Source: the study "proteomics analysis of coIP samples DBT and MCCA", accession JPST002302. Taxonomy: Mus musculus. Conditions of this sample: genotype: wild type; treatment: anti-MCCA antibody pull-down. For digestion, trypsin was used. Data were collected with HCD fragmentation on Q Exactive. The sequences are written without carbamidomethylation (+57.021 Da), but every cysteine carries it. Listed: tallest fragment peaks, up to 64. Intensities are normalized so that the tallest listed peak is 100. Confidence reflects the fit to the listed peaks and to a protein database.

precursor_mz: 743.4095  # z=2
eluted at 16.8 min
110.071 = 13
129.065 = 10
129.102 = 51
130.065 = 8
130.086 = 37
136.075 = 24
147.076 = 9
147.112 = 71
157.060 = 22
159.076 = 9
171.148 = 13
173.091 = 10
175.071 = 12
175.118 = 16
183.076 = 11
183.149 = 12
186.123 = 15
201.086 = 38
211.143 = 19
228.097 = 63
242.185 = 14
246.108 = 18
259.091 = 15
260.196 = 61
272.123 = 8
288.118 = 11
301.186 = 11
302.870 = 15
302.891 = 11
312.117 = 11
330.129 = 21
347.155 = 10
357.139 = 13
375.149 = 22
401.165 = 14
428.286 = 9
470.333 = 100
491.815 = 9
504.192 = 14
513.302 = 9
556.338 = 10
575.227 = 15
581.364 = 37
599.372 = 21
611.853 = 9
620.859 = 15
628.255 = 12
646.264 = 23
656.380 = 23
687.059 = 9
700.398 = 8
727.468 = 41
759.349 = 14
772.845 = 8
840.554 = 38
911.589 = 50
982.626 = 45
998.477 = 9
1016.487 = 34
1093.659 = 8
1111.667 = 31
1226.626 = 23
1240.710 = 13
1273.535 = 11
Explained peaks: y(1) 147.11, y(2) 260.20, y(4) 470.33, y(5) 599.37, y(6) 727.47, y(7) 840.55, y(8) 911.59, y(9) 982.63, y(9)^2 491.82, y(10) 1111.67, y(10)^2 556.34, y(11) 1240.71, y(11)^2 620.86, y(12)^2 656.38, b(2) 175.07, b(3) 246.11, b(4) 375.15, b(5) 504.19, b(6) 575.23, b(7) 646.26, b(8) 759.35, b(10) 1016.49, b(12) 1226.63, y(1)-18 129.10, y(1)-17 130.09, y(2)-18 242.19, y(5)-18 581.36, y(10)-18 1093.66, y(11)-18^2 611.85, b(2)-18 157.06, b(3)-18 228.10, b(4)-18 357.14, b(7)-18 628.26, b(10)-18 998.48, a(2) 147.08, a(4) 347.16, int SA 159.08, int AE-28 173.09, int AE-18 183.08, int PI-28 183.15, int AE 201.09, int PI 211.14, int EE 259.09, int EAA 272.12, int SAE 288.12, int AEE-18 312.12, int AEE 330.13, int AEEA 401.17
Proposed sequence: SSAEEAALKEPIIK 0.99
Chemical formula: C65H112N16O23 | Error: -2.8 ppm | Explained intensity: 86% | Bond coverage: 11 of 13 | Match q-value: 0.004 | Precursor neutral mass: 1484.804 Da | Specificity: one end was not made by the enzyme | Stretches of unproven order: P11-I12